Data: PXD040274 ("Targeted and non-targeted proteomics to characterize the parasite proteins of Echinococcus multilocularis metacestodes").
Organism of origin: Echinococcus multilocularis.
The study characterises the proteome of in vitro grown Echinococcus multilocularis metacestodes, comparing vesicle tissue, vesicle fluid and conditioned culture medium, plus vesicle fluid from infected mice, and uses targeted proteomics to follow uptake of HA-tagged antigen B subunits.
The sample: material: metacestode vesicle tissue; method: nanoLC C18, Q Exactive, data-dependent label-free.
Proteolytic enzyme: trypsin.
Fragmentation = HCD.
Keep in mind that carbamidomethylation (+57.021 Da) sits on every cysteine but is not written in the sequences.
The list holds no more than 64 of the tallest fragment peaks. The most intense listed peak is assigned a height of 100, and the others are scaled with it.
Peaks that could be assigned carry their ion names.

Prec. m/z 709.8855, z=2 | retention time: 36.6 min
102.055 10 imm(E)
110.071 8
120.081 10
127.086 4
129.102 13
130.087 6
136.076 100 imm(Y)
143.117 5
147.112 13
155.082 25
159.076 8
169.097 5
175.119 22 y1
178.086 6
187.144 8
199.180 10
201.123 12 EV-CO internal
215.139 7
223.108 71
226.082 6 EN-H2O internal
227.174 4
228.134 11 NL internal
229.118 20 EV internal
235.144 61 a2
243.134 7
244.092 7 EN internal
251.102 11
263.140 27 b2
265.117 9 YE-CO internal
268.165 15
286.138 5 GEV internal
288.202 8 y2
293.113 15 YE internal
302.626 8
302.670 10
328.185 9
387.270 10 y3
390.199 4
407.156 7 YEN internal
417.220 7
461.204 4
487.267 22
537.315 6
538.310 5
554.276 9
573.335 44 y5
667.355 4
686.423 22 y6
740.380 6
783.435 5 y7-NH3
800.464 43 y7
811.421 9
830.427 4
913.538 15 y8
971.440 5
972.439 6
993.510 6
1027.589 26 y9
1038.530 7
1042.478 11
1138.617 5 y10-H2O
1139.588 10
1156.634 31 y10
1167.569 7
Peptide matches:
1. VYENLNIGEVLR 0.99
Formula: C63H103N17O20; Mass error: -0.1 ppm; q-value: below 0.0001; Species: Echinococcus multilocularis; Precursor neutral mass: 1417.756 Da
Likely also present: IIPGLYAAGEVACASVHGANR, charge 3, m/z 709.37; its peaks: b2 227.174, y4 417.220, y5 554.276, y7 740.380, y8 811.421, y10 1042.478